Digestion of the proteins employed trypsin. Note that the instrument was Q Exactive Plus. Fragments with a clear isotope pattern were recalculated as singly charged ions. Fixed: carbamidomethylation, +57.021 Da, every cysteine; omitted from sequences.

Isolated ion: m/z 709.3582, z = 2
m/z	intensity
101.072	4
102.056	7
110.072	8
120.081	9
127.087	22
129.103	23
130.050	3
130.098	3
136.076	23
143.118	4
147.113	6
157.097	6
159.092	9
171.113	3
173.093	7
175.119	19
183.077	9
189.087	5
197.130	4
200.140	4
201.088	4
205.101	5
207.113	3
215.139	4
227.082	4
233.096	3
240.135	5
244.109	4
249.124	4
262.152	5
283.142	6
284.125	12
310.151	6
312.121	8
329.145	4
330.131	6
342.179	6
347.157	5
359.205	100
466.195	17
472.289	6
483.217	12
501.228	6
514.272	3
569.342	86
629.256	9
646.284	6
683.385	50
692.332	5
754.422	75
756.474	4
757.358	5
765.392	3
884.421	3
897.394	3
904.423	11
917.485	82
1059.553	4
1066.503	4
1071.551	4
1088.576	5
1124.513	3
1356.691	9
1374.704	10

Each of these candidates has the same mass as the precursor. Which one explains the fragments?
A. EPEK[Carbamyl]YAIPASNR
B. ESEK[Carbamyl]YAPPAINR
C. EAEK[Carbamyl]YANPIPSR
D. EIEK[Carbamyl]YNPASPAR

Candidate C. Counting the matched b and y ions gives 1 for A, 1 for B, 11 for C and 1 for D.

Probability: 90%
Peak labels: 175.119 (y1), 262.152 (y2), 359.205 (y3), 472.289 (y4), 569.342 (y5), 683.385 (y6), 754.422 (y7), 917.485 (y8), 201.088 (b2), 330.131 (b3), 501.228 (b4), 342.179 (y3-NH3), 1071.551 (y9-NH3), 183.077 (b2-H2O), 312.121 (b3-H2O), 483.217 (b4-H2O), 646.284 (b5-H2O), 102.056 (a1), 173.093 (a2), 283.142 (internal ANP), 136.076 (Imm-Y)